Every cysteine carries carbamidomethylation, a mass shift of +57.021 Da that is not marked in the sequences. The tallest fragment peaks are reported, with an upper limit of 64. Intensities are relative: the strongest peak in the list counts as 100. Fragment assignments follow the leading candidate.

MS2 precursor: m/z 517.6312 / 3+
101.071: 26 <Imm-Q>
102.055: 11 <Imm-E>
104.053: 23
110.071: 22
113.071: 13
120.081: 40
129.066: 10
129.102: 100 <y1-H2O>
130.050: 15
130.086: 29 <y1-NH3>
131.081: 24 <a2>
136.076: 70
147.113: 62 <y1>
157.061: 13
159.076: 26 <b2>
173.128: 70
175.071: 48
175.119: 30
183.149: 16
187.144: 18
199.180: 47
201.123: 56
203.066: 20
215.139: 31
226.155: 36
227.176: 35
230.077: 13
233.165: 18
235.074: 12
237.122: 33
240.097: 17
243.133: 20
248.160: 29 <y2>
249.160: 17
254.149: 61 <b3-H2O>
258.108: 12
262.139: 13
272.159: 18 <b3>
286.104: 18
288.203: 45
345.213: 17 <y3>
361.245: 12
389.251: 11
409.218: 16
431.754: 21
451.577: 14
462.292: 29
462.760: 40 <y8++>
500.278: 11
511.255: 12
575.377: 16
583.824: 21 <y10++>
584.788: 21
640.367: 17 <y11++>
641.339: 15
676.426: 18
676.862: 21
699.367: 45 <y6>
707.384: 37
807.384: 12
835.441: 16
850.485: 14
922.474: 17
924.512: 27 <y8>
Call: GTLLIEPKPQEPTK, probability 99%
Molecular formula: C70H119N17O22 | Theoretical neutral mass: 1549.8716 Da | Intensity explained: 33% | Backbone bonds with an ion: 8 of 13 | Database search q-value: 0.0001 | Neutral mass: 1549.872 Da
Looks chimeric with: LSQGNFTLR (2+), giving y1 175.119, b2 201.123, y2 288.203, y3 389.251, y6 707.384, y7 835.441, y8 922.474

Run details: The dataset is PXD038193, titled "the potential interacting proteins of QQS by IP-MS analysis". Organism of origin: Arabidopsis thaliana. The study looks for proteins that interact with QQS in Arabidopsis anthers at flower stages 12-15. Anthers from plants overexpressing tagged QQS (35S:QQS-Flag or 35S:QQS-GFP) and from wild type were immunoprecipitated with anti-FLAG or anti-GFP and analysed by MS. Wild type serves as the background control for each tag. Sample details: material: anthers; time: flower stage 12-15; genotype: wild type; extract: anti-FLAG immunoprecipitation. Proteins were digested with trypsin. For these measurements the instrument was LTQ and fragmentation was done by HCD.